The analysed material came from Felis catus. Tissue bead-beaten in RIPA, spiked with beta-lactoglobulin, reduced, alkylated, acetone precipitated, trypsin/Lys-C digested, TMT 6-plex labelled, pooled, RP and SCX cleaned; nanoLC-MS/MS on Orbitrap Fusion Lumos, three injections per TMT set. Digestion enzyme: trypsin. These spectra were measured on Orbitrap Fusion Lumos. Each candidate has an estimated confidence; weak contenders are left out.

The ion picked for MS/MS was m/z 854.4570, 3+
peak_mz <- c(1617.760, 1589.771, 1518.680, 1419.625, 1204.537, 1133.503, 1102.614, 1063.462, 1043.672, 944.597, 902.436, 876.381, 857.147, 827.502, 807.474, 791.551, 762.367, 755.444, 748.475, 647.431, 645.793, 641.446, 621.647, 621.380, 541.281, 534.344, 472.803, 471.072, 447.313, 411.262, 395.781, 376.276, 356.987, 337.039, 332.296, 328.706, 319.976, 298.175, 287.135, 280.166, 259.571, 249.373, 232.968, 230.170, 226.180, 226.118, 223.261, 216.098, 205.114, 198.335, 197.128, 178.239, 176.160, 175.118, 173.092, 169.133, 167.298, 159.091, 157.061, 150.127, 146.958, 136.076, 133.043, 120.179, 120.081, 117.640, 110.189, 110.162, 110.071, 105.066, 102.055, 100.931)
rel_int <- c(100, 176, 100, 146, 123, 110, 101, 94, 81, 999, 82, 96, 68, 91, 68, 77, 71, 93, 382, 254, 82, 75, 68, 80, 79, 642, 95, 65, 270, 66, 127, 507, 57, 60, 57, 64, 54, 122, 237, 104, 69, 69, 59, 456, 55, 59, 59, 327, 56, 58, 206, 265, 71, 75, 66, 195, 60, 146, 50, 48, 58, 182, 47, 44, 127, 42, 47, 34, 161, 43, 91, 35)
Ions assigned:
944.597	y7
534.344	y3
376.276	y1
230.170	whole tag
748.475	y5
216.098	b2
447.313	y2
647.431	y4
287.135	b3
197.128	internal VP
169.133	internal VP-CO
1589.771	a15
1419.625	b13
159.091	imm. W
120.081	imm. F
298.175	internal PVT
280.166	internal PVT-H2O
1617.760	b15
472.803	y7^2
102.055	imm. E
645.793	b12^2
1043.672	y8
411.262	internal PVTI
Candidates: {"SQAAWDAGRFAEEVVPVTISAK(+229.16)": "99%"}
Calculated monoisotopic mass: 2560.3488 Da
Intensity explained: 61%
Bonds covered: 11 of 21
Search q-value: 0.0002
Source protein: Acetyl-CoA acetyltransferase, mitochondrial (ACAT1, A0ABI7XE45)
Precursor neutral mass: 2560.349 Da
Residues the ladder does not order: S1-Q2, A4-E12, P16-V17